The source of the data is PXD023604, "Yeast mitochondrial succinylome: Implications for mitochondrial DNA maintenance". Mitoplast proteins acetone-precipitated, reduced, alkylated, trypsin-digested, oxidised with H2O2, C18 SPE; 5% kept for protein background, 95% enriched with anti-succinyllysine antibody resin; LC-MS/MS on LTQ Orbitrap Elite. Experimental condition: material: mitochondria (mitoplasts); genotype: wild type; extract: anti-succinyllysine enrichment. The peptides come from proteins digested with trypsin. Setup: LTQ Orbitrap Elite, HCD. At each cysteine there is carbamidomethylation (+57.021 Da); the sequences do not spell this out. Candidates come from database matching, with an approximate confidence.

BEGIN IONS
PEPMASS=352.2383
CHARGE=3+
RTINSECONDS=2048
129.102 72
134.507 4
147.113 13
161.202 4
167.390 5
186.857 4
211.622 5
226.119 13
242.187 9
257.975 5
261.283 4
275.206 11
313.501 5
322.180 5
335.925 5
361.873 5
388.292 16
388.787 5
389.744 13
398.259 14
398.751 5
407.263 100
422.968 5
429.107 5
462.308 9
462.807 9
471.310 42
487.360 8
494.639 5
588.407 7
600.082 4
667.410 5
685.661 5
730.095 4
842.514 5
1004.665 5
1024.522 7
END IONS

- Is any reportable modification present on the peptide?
  None.

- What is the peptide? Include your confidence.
  IKPQTVIKK
Probability correct: 0.99
Could also be: none found

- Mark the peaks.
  {"129.102": "y1-H2O", "147.113": "y1", "226.119": "int. PQ", "242.187": "b2", "275.206": "y2", "388.292": "y3", "398.259": "y7-H2O 2+", "398.751": "y7-NH3 2+", "407.263": "y7 2+", "462.308": "y8-H2O 2+", "462.807": "y8-H2O 2+ 13C", "471.310": "y8 2+", "487.360": "y4", "588.407": "y5", "667.410": "b6"}

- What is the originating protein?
  Acetolactate synthase catalytic subunit, mitochondrial (ILV2, P07342), residues 471 to 479.

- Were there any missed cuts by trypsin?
  The enzyme failed to cut after K8, giving a count of 1.

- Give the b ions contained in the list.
  b2 and b6.